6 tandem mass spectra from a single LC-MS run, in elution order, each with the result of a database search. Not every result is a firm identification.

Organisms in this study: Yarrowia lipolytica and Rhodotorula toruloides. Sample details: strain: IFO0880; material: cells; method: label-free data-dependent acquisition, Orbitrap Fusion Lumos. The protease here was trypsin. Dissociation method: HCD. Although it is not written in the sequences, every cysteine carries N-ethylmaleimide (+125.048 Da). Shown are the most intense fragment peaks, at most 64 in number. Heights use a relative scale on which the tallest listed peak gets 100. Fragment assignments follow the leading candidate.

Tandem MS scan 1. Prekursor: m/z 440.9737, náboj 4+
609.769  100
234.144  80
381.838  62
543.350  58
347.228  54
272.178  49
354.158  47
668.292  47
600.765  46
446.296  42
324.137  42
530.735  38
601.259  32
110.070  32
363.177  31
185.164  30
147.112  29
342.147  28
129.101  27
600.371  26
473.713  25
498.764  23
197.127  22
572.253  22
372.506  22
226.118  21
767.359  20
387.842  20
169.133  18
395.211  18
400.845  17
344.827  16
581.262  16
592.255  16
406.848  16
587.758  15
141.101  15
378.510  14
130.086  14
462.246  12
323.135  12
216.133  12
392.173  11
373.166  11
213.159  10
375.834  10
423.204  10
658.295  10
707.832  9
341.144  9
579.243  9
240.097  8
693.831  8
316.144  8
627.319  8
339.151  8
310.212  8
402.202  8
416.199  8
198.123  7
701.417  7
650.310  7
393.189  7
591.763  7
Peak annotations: 110.07 = imm(H) | 129.10 = y1-H2O+ | 130.09 = y1-NH3+ | 147.11 = y1+ | 169.13 = int. PV-CO | 185.16 = int. VI-CO | 197.13 = int. PV | 198.12 = a2+ | 213.16 = int. VI | 216.13 = y2-H2O+ | 226.12 = b2+ | 234.14 = y2+ | 272.18 = y5++ | 310.21 = int. PVI | 316.14 = b8+++ | 347.23 = y3+ | 354.16 = b9+++ | 363.18 = b3+ | 387.84 = b10+++ | 406.85 = b11+++ | 416.20 = b7++ | 446.30 = y4+ | 462.25 = b4+ | 473.71 = b8++ | 530.74 = b9++ | 543.35 = y5+ | 572.25 = b10-H2O++ | 581.26 = b10++ | 600.37 = y6+ | 600.77 = b11-H2O++ | 601.26 = b11-NH3++ | 609.77 = b11++ | 658.30 = b12++ | 701.42 = y7+ | 707.83 = b13++
Possible sequences:
- PQHVMTHDNTGPVISK (firm)

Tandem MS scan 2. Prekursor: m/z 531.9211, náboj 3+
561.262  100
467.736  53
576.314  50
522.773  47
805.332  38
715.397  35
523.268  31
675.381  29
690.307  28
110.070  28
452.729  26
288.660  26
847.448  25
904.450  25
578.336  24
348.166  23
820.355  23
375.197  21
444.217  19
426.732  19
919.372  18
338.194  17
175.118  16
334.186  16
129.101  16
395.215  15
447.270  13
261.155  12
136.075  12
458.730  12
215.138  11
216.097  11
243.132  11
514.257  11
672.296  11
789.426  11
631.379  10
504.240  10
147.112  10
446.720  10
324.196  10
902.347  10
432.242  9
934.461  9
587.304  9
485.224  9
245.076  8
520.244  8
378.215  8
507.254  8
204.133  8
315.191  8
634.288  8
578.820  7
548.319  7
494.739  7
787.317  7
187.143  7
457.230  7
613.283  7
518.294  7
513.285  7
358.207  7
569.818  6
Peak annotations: 110.07 = imm(H) | 129.10 = y1-H2O+ | 147.11 = y1+ | 204.13 = y2+ | 215.14 = int. LE-CO | 243.13 = int. LE | 245.08 = int. DE | 261.16 = y3+ | 288.66 = b5++ | 334.19 = b3+ | 338.19 = b6++ | 375.20 = y4+ | 395.22 = b7++ | 444.22 = b8-NH3++ | 447.27 = b4+ | 452.73 = b8++ | 504.24 = y5+ | 548.32 = a5+ | 561.26 = y6+ | 576.31 = b5+ | 672.30 = y7-H2O+ | 675.38 = b6+ | 690.31 = y7+ | 787.32 = y8-H2O+ | 789.43 = b7+ | 805.33 = y8+ | 902.35 = y9-NH3+ | 904.45 = b8+ | 919.37 = y9+
Possible sequences:
- PVHLEVNDEGENGGK (firm)

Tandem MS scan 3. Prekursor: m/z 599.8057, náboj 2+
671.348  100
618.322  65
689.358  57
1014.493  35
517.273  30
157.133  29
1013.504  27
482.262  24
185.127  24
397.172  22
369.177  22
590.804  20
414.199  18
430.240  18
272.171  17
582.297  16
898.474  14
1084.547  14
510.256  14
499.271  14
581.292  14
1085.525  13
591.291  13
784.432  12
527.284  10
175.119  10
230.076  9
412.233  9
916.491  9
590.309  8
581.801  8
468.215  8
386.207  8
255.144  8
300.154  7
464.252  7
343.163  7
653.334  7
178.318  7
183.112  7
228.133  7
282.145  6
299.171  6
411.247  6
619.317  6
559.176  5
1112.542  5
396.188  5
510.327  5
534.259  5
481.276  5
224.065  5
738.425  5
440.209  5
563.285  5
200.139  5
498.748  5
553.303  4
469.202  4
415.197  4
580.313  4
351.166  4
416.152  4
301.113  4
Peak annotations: 157.13 = a2+ | 175.12 = y1+ | 185.13 = b2+ | 255.14 = y2-NH3+ | 272.17 = y2+ | 282.15 = b3-H2O+ | 300.15 = b3+ | 343.16 = int. SGTP | 369.18 = a4+ | 397.17 = b4+ | 412.23 = y4-H2O+ | 430.24 = y4+ | 482.26 = a5+ | 510.26 = b5+ | 517.27 = y5+ | 534.26 = y11-H2O++ | 563.29 = b6-H2O+ | 581.29 = b6+ | 590.80 = parent-H2O++ | 591.29 = parent-NH3++ | 618.32 = y6+ | 671.35 = y7-H2O+ | 689.36 = y7+ | 784.43 = y8-H2O+ | 1014.49 = y10+ | 1085.53 = y11+
Possible sequences:
- LADN(-17.03)LATSGTPR (tentative)

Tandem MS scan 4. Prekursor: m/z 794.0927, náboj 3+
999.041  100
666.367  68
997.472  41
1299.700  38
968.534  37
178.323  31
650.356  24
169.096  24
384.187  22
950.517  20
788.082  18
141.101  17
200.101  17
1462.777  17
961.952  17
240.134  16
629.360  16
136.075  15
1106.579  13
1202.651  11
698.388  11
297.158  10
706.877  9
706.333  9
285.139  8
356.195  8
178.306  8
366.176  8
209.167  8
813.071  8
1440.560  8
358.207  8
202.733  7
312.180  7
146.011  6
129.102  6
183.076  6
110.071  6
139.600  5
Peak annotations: 110.07 = imm(H) | 129.10 = y1-H2O+ | 136.08 = imm(Y) | 141.10 = a2+ | 169.10 = b2+ | 200.10 = int. AAG | 240.13 = b3+ | 297.16 = b4+ | 356.20 = a5+ | 366.18 = b5-H2O+ | 384.19 = b5+ | 629.36 = y6+ | 650.36 = y12++ | 698.39 = int. PPQLVY | 706.88 = b14++ | 788.08 = parent-H2O+++ | 950.52 = y17++ | 968.53 = y9+ | 999.04 = y18++ | 1106.58 = y21++ | 1202.65 = y11+ | 1299.70 = y12+ | 1462.78 = y13+
Possible sequences:
- PAAGSPPQLVYPPHPLEPVTGQK (good)
Organism: Rhodotorula toruloides

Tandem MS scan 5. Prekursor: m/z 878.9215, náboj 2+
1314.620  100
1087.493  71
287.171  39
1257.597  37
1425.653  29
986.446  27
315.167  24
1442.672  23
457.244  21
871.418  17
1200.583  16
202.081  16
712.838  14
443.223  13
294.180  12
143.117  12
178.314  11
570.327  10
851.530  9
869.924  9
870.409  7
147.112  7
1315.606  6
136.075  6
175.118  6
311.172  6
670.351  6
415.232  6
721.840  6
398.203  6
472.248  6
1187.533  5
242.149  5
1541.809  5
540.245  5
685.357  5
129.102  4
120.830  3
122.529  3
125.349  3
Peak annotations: 129.10 = y1-H2O+ | 136.08 = imm(Y) | 147.11 = y1+ | 202.08 = b3+ | 242.15 = int. IQ | 287.17 = a4+ | 294.18 = y2+ | 315.17 = b4+ | 415.23 = a5+ | 443.22 = b5+ | 457.24 = y3+ | 540.25 = b7-NH3+ | 570.33 = y4+ | 670.35 = b8+ | 685.36 = y5+ | 712.84 = y13-H2O++ | 721.84 = y13++ | 869.92 = parent-H2O++ | 870.41 = parent-NH3++ | 871.42 = y7+ | 986.45 = y8+ | 1087.49 = y9+ | 1200.58 = y10+ | 1257.60 = y11+ | 1314.62 = y12+ | 1425.65 = y13-NH3+ | 1442.67 = y13+
Possible sequences:
- SGGIQGGITN(+0.98)GEDIYFK (firm)

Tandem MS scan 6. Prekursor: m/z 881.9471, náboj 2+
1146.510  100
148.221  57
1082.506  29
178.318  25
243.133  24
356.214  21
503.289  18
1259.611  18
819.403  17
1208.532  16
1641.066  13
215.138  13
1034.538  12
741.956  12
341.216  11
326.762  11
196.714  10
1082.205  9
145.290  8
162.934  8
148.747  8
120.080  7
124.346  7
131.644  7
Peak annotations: 120.08 = imm(F) | 215.14 = a2+ | 243.13 = b2+ | 341.22 = y3+ | 356.21 = b3+ | 503.29 = b4+ | 819.40 = y7+ | 1082.51 = y10-CH4SO+ | 1146.51 = y10+
Possible sequences:
- LELFLPDDYPM(+15.99)APPK isolated at M+1 (fair)